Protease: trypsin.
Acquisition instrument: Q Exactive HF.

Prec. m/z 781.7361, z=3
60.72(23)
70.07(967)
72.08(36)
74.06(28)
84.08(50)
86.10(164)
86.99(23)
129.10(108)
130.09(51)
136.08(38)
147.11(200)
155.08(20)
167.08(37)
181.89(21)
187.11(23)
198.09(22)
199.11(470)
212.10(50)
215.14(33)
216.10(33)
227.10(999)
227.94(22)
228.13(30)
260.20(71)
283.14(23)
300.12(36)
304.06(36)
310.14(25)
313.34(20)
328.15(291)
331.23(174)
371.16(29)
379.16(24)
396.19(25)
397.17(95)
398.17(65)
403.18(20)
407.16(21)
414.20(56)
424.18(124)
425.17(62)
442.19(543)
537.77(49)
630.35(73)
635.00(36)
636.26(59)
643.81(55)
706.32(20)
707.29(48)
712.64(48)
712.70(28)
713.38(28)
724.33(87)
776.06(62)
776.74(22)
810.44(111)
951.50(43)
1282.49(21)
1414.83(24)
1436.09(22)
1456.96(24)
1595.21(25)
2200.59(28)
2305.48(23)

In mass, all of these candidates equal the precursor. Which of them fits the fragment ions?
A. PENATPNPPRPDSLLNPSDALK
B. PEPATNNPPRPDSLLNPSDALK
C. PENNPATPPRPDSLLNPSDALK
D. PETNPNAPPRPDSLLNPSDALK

PETNPNAPPRPDSLLNPSDALK, candidate D. b and y ions matched in the spectrum: 11 for A, 11 for B, 11 for C and 14 for D.

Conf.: secure, 99%
Fragment matches: 147.11 = y1 | 74.06 = y1++ | 260.20 = y2 | 331.23 = y3 | 630.35 = y6 | 713.38 = y13++ | 810.44 = y15++ | 951.50 = y18++ | 227.10 = b2 | 328.15 = b3 | 442.19 = b4 | 724.33 = b7 | 537.77 = b10++ | 643.81 = b12++ | 129.10 = y1-H2O | 130.09 = y1-NH3 | 310.14 = b3-H2O | 424.18 = b4-H2O | 425.17 = b4-NH3 | 636.26 = b6-NH3 | 706.32 = b7-H2O | 707.29 = b7-NH3 | 199.11 = a2 | 414.20 = a4 | 776.06 = p-NH3+++ | 198.09 = TN-H2O internal | 212.10 = NP internal | 216.10 = TN internal | 228.13 = LN internal | 283.14 = PNA internal | 300.12 = PDS internal | 371.16 = PSDA internal | 70.07 = imm. P | 84.08 = imm. K-NH3 | 86.10 = imm. L/I